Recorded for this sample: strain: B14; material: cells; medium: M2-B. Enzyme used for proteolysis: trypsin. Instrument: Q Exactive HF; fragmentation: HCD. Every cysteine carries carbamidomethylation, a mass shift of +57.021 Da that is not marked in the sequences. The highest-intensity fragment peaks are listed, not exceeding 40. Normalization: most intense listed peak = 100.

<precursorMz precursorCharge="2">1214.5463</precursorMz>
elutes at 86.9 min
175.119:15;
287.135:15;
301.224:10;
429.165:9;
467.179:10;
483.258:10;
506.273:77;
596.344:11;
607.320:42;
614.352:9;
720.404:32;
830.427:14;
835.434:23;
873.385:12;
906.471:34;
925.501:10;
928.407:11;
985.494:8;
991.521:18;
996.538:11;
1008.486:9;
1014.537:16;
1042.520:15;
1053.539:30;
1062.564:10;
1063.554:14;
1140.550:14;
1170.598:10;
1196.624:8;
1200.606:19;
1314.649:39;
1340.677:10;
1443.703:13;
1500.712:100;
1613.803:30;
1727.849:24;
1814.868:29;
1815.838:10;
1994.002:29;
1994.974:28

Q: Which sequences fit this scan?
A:
  STYDFSNLGENFFADITPAYR (confidence 0.90)

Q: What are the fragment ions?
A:
1500.712 y13
506.273 y4
607.320 y5
1314.649 y11
906.471 y8
720.404 y6
1613.803 y14
1053.539 y9
1814.868 y16
1727.849 y15
835.434 y7
1200.606 y10
175.119 y1
1443.703 y12
928.407 b8
467.179 b4

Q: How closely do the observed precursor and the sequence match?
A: By calculation the m/z is 1214.5582, which means an error of -9.8 ppm.

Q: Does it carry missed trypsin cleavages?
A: Missed sites: 0.

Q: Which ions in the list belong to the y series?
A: y1, y4, y5, y6, y7, y8, y9, y10, y11, y12, y13, y14, y15 and y16.